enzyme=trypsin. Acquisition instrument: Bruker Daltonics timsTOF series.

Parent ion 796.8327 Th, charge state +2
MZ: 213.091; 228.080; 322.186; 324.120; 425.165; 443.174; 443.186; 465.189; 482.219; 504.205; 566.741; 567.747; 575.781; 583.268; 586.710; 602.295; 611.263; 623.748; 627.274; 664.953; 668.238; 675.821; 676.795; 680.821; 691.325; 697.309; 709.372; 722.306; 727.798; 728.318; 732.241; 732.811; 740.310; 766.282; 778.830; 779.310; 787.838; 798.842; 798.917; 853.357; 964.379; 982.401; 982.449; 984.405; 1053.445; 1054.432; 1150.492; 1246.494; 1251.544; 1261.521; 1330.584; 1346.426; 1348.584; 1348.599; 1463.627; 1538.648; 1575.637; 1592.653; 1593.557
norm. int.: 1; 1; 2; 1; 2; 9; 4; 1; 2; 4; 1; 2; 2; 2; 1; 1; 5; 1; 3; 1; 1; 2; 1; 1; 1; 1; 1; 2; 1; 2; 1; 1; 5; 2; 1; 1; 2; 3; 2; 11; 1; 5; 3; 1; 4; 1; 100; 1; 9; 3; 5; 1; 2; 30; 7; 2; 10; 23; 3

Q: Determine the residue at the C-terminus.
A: Arginine, symbol R.

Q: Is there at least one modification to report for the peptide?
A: Yes. Modification(s): carbamidomethylation on C11.

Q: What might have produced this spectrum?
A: EDPTPAENQEC(cam)FR
Confidence: 0.99

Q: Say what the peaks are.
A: 1150.492 = y9, 1348.599 = y11, 1592.653 = precursor, 853.357 = y6, 1251.544 = y10, 443.174 = b4, 1463.627 = y12, 982.401 = b9, 1330.584 = y11-H2O, 740.310 = b7, 611.263 = b6, 1053.445 = y8, 443.186 = internal AENQ, 425.165 = b4-H2O, 787.838 = precursor-H2O 2+, 722.306 = b7-H2O, 322.186 = y2, 482.219 = y3, 583.268 = a6, 964.379 = y7-H2O, 566.741 = y9-H2O 2+, 465.189 = y3-NH3, 324.120 = b3-H2O